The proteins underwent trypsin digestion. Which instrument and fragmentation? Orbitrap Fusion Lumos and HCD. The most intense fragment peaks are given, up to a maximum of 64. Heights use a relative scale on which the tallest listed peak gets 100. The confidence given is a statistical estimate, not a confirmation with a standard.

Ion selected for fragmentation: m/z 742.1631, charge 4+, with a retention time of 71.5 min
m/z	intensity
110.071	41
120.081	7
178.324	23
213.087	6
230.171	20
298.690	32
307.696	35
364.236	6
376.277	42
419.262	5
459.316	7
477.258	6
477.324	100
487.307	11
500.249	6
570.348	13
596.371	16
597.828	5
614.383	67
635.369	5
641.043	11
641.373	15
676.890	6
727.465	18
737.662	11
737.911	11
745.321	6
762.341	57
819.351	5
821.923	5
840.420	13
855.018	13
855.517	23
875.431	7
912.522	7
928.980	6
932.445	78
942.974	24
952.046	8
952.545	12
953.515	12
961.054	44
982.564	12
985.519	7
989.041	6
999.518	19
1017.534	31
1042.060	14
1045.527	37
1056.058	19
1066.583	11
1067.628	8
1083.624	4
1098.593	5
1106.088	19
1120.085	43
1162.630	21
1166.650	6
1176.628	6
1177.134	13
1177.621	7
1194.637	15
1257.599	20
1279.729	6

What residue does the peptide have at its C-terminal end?
Lysine [K].

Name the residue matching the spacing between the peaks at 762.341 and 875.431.
For a gap of 113.090, the match is leucine or isoleucine (L/I), with residue mass 113.084.

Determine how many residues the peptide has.
It has 24 residues.

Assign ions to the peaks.
376.28: y1, 477.32: y2, 614.38: y3, 307.70: y3^2, 727.47: y4, 364.24: y4^2, 855.52: y5, 855.02: y13^2, 570.35: y13^3, 912.52: y14^2, 961.05: y15^2, 641.04: y15^3, 762.34: b6, 875.43: b7, 932.45: b8, 1045.53: b9, 1257.60: b11, 821.92: b15^2, 942.97: b17^2, 999.52: b18^2, 1056.06: b19^2, 1120.09: b20^2, 1176.63: b21^2, 459.32: y2-18, 596.37: y3-18, 298.69: y3-18^2, 419.26: y5-18^2, 952.05: y15-18^2, 952.55: y15-17^2, 745.32: b6-17, 1017.53: a9, 737.66: p-18^4, 737.91: p-17^4, 213.09: PD internal, 500.25: DREV internal, 110.07: Imm-H, 120.08: Imm-F, 230.17: whole tag, 641.37: y15^3+i, 1177.13: b21^2+i

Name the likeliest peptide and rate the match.
FDREVDIGIPDATGRLEILQIHTK[TMT6plex] [0.99]

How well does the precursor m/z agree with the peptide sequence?
That is an error of -0.1 ppm, since the calculated m/z is 742.1632.